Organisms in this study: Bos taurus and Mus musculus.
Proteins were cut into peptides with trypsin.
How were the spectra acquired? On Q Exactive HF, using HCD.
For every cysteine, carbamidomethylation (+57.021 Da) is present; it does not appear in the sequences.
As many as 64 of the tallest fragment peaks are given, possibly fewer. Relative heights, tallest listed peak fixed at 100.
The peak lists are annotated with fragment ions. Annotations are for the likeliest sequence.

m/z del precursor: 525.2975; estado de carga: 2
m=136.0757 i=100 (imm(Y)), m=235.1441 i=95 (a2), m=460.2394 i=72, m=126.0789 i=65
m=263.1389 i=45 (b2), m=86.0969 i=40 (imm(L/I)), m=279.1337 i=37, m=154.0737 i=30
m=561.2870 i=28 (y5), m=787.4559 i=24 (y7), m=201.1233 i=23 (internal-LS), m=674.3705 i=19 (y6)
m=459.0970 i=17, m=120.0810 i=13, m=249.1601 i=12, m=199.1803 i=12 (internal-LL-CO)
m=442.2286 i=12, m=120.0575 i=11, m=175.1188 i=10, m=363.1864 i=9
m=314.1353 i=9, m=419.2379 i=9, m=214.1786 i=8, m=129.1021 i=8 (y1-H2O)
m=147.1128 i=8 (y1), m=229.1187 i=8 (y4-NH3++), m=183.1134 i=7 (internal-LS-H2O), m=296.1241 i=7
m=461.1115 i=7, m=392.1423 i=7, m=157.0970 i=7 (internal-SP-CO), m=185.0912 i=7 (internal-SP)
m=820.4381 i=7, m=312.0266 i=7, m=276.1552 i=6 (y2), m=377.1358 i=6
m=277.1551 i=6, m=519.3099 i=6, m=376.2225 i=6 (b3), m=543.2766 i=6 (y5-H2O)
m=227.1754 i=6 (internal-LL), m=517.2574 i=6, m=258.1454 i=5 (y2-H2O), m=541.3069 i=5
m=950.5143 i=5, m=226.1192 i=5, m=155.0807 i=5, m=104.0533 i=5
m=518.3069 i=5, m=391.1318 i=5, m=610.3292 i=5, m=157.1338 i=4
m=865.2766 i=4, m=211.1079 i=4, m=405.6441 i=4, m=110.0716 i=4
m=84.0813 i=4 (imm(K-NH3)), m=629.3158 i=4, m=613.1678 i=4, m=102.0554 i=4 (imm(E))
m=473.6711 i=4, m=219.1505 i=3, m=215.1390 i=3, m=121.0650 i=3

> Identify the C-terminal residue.
Lysine (K).

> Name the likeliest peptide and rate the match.
YVLLSPTEK
P(correct): 99%
Alternatives: none

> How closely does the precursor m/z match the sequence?
Calculated m/z: 525.2975; error: 0.0 ppm.